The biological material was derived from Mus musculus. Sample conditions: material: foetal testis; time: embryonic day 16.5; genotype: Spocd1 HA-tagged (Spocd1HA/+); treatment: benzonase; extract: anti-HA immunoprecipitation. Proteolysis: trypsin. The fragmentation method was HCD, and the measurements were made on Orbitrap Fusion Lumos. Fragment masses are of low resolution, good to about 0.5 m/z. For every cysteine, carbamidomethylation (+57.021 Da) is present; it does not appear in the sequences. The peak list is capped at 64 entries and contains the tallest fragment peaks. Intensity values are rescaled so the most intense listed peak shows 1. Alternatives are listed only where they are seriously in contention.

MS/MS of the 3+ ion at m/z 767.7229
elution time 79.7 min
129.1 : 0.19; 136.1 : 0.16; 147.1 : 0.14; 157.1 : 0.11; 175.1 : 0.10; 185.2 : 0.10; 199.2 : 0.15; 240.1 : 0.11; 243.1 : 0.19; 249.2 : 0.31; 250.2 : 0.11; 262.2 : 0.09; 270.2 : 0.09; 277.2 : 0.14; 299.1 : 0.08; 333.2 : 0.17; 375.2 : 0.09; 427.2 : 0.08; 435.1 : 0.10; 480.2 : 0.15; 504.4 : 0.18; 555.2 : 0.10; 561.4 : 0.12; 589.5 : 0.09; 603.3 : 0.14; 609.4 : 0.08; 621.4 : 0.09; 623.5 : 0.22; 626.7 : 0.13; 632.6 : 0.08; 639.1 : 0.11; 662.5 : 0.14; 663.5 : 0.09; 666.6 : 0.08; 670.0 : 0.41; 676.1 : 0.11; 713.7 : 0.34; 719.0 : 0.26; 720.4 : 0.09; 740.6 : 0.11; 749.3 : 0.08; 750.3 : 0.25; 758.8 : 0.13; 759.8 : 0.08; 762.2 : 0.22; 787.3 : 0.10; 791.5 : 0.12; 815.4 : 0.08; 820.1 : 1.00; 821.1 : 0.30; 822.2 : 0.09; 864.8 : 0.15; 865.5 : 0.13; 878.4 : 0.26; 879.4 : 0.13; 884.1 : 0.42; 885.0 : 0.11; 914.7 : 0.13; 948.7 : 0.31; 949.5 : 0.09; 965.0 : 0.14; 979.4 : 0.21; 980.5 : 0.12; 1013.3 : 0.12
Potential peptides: {"YLEEKGTTEEICQIYLRR": "99%"}
Formula: C100H161N27O33S | Precursor mass error: -0.1 ppm | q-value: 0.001 | Organism: Mus musculus | Order not fixed by the main ion series: G6-E10, I11-R17
Ions assigned:
* 136.1 = Y immonium
* 175.1 = y1
* 249.2 = a2
* 277.2 = b2
* 427.2 = y3-NH3
* 561.4 = y8(2+)
* 632.6 = y15(3+)
* 713.7 = y17(3+)
* 720.4 = b6 or y5
* 791.5 = b13(2+) or y12(2+)
* 820.1 = y13(2+)
* 884.1 = y14(2+)
* 948.7 = y15(2+)
* 1013.3 = y16(2+)